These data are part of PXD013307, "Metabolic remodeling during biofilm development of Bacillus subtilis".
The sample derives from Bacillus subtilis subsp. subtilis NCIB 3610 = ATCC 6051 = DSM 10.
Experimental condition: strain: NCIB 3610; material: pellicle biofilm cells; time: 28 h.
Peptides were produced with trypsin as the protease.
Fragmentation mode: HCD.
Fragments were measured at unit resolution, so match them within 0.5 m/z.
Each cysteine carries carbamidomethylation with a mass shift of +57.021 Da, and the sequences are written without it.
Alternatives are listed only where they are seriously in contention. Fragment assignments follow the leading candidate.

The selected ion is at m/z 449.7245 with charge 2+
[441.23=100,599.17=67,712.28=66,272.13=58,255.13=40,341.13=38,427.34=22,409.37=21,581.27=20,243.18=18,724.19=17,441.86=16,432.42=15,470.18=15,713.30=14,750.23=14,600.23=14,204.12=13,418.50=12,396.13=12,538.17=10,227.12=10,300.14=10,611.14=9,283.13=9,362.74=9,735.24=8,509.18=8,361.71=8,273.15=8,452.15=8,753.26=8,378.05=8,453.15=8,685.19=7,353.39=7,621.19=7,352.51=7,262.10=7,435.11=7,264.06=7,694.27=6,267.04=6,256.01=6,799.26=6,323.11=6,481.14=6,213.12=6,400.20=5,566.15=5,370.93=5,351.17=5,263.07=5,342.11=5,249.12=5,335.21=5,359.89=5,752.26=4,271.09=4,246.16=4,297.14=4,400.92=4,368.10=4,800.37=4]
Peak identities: y2 +GK 204.12 | y3 +H 341.13 | y4 +E 470.18 | y5 +E 599.17 | y6 +L 712.28 | b2 +WL 300.14 | b6 752.26 | y3-H2O 323.11 | y4-H2O 452.15 | y6-H2O 694.27 | b2-NH3 283.13 | a2 272.13 | y5 M+1 600.23 | y6 M+1 713.30
Candidates:
  WLEEHGK (very strong, 99%)
Modifications: none
Formula: C41H59N11O12
Matched intensity: 37%
Bonds covered: 6 of 6
Protein: Uncharacterized protein YusI (yusI, O32175)
Position in protein: 20-26
Protein's organism: Bacillus subtilis
Stretches of unproven order: none